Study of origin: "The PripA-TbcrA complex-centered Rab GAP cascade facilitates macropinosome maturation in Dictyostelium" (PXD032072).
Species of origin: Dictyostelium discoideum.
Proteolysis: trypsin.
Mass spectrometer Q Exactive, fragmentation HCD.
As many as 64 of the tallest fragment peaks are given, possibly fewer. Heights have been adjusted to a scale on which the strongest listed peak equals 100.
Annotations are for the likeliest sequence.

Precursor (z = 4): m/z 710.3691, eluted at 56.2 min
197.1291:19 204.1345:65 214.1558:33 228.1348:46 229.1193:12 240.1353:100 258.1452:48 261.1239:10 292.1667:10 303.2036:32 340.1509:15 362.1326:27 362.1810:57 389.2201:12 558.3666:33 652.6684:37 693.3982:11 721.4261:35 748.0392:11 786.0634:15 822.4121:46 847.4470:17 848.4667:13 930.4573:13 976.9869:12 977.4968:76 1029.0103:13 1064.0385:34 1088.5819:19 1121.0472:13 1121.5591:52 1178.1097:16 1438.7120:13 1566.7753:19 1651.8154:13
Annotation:
- y2 +GK, 204.1345
- y3 +V, 303.2036
- y6 +GVV, 558.3666
- y7 +Y, 721.4261
- y10 +ETH, 1088.5819
- y14++, 847.4470
- y16++ +PY, 977.4968
- y19++ +DAT, 1121.0472
- b3 +GSI, 258.1452
- b3-H2O, 240.1353
- int VQ, 228.1348
- int ID, 229.1193
- int PY, 261.1239
- int YK, 292.1667
- int PYK, 389.2201
Rank 1: GSIVQIDATPYKQWYETHYGVVVGK, 0.90
PTMs: none
Calculated monoisotopic mass: 2837.4388 Da
Precursor error: +3.0 ppm
Explained intensity: 53%
Bond coverage: 9 of 24
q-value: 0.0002
Protein: Small ribosomal subunit protein eS8 (rps8, Q54E24)
Neutral mass: 2837.447 Da
Residues the ladder does not order: G1-I3, V4-I6, D7-T9, P10-Y11, K12-Y15, E16-H18, G20-V22, G24-K25